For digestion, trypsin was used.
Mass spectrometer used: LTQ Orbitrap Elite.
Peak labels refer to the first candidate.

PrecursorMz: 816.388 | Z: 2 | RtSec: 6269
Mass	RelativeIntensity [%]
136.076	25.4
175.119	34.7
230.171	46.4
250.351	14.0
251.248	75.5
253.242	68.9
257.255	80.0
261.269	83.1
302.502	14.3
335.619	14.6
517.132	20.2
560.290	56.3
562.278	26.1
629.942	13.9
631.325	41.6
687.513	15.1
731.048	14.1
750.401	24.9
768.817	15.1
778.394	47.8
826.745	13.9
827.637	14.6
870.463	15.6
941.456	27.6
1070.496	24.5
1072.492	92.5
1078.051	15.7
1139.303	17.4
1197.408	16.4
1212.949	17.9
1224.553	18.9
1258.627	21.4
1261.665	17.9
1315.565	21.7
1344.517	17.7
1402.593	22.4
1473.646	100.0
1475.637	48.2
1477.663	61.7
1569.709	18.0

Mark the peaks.
136.076 = imm(Y) | 175.119 = y1 | 230.171 = cleaved tag | 560.290 = b4 | 562.278 = y4 | 631.325 = b5 | 750.401 = a6 | 778.394 = b6 | 941.456 = b7 | 1070.496 = b8 | 1072.492 = y8 | 1315.565 = y11

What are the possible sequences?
{"[TMT6plex]-SAGDAFYENC[Carbamidomethyl]IR": "99%"}

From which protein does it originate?
Aubergine (MGAL_10B073040, A0A8B6G8F3), residues 300 to 311 (not unique: other genes encoding it, 1).

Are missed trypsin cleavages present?
There are none.